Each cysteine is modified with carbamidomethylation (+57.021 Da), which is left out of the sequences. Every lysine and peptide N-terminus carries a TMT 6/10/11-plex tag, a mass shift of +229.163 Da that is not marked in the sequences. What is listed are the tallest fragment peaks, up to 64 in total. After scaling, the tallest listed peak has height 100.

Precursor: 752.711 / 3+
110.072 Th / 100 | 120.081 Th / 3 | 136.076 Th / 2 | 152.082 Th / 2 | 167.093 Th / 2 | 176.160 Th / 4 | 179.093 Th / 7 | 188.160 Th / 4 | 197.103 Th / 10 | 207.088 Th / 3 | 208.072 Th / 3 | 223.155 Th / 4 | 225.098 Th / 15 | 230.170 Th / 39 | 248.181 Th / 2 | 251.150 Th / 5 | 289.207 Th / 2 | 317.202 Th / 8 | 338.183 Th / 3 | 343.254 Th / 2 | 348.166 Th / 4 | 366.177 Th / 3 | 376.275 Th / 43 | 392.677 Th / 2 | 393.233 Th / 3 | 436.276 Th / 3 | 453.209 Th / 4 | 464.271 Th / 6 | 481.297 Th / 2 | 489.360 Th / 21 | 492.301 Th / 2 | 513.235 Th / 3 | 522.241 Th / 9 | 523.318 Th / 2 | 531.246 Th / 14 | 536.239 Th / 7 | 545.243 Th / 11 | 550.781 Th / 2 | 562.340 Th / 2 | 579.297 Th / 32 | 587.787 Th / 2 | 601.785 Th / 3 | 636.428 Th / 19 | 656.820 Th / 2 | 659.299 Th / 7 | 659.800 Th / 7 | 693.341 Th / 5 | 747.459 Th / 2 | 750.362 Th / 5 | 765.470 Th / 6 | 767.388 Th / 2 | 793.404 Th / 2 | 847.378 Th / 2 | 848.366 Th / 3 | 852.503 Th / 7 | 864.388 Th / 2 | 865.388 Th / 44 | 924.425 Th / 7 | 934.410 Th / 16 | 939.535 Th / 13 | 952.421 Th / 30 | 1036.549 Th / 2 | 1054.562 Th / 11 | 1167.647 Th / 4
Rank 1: SFDNGDSHLDSSEFLK
Certainty: 99%
Other contenders: none in contention
Theoretical neutral mass: 2255.1112 Da; Intensity explained: 86%; Protein match: Follistatin-related protein 1 (Fstl1, Q62356); Residues: 153-168; Precursor neutral mass: 2255.111 Da; Residues whose order the peaks leave open: none
Assigned peaks:
Imm-H	110.07
Imm-F	120.08
internal-SH-28	197.10
internal-SH-18	207.09
internal-HL-28	223.16
internal-SH	225.10
cleaved tag	230.17
internal-HL	251.15
a1	289.21
b1	317.20
internal-SHL	338.18
internal-HLD	366.18
y1	376.28
a2	436.28
internal-DSHL	453.21
b2	464.27
y2	489.36
b8-18^2	536.24
b8^2	545.24
b3	579.30
b9^2	601.79
y3	636.43
b10^2	659.30
b10^2 M+1	659.80
b4	693.34
y4-18	747.46
b5	750.36
y4	765.47
b6-18	847.38
b6-17	848.37
y5	852.50
b6	865.39
a7	924.43
b7-18	934.41
y6	939.54
b7	952.42
y7-18	1036.55
y7	1054.56
y8	1167.65

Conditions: Taxon: Mus musculus. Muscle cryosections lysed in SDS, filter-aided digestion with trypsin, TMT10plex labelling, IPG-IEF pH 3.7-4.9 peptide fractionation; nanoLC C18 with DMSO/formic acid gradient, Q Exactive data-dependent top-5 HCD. Conditions of this sample: strain: C57BL/6 background; material: tibialis anterior muscle; health: mixed: healthy and Duchenne muscular dystrophy models; multiplexed genotypes: wild type, mdx, mdx52 (3 mice each); fraction: IEF fraction 23. Proteins were cut into peptides with trypsin. How were the spectra acquired? On Q Exactive, using HCD.